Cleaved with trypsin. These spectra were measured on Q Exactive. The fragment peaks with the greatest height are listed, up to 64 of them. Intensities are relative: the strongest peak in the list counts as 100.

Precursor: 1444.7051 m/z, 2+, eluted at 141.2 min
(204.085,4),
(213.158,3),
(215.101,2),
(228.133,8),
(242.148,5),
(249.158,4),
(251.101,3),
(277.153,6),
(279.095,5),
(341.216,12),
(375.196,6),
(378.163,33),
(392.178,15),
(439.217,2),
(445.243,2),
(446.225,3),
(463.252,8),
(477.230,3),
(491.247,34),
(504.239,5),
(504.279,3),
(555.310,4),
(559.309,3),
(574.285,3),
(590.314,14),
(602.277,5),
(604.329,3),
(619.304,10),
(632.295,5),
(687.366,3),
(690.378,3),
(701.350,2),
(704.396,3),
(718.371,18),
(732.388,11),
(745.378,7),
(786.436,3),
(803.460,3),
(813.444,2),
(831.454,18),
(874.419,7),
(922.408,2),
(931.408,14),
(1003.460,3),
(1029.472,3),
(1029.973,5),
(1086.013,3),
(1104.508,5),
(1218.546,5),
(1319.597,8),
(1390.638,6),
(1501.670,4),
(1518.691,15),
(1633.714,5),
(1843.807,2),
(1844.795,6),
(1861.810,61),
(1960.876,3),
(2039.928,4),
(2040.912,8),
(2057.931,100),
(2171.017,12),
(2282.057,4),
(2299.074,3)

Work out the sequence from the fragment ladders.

The precursor at m/z 1444.7051 with charge 2+ has a neutral mass of 2887.396 Da.

The y-ion series, read from the C-terminus, with a start of 19.018 (water plus a proton):
y ion 375.196: +356.178 = residues left unassigned
y ion 504.239: +129.043 = E
y ion 632.295: +128.056 = Q
y ion 745.378: +113.083 = L/I
y ion 874.419: +129.041 = E
y ion 1003.460: +129.041 = E
y ion 1104.508: +101.048 = T
y ion 1218.546: +114.038 = N
y ion 1319.597: +101.051 = T
y ion 1390.638: +71.041 = A
y ion 1518.691: +128.053 = Q
y ion 1633.714: +115.023 = D
y ion 1861.810: +228.096 = a gap consistent with D + L/I, or E + V, or M + P, or N + N
y ion 1960.876: +99.066 = V
y ion 2057.931: +97.055 = P
y ion 2171.017: +113.086 = L/I
y ion 2299.074: +128.057 = Q
Intact peptide (MH+) less the final y ion: 589.33 = residues left unassigned

Here is the b series, read from the N-terminus and starting from a proton (1.007):
b2 215.101: +214.094 = a gap consistent with D + V
b3 378.163: +163.062 = Y
b4 491.247: +113.084 = L/I
b5 590.314: +99.067 = V
b6 718.371: +128.057 = Q
b7 831.454: +113.083 = L/I

Reading, N- to C-terminus: {214.094}YLVQLPV{228.096}DQATNTEELQE{356.178} (unresolved stretches are given as masses). I and L are not distinguished.

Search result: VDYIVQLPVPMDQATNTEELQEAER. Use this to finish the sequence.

214.094: VD, 214.095 by calculation
228.096: PM, 228.093 by calculation
356.178: AER, 356.181 by calculation
Whole peptide: calculated 2887.391 Da, measured 2887.396.

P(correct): 0.99
Peaks accounted for: {"213.158": "int. IV", "215.101": "b2", "228.133": "int. VQ", "242.148": "int. QL", "249.158": "int. YI-CO", "251.101": "int. DY-CO", "277.153": "int. YI", "279.095": "int. DY", "341.216": "int. IVQ", "375.196": "y3", "378.163": "b3", "392.178": "int. DYI", "463.252": "a4", "491.247": "b4", "504.239": "y4", "504.279": "int. YIVQ", "590.314": "b5", "632.295": "y5", "690.378": "a6", "701.350": "b6-NH3", "718.371": "b6", "745.378": "y6", "803.460": "a7", "813.444": "b7-H2O", "831.454": "b7", "874.419": "y7", "922.408": "y16-H2O++", "931.408": "y16++", "1003.460": "y8", "1029.472": "y18++", "1029.973": "y18++ isotope", "1086.013": "y19++", "1104.508": "y9", "1218.546": "y10", "1319.597": "y11", "1390.638": "y12", "1501.670": "y13-NH3", "1518.691": "y13", "1633.714": "y14", "1843.807": "y16-H2O", "1844.795": "y16-NH3", "1861.810": "y16", "1960.876": "y17", "2039.928": "y18-H2O", "2040.912": "y18-NH3", "2057.931": "y18", "2171.017": "y19", "2282.057": "y20-NH3", "2299.074": "y20"}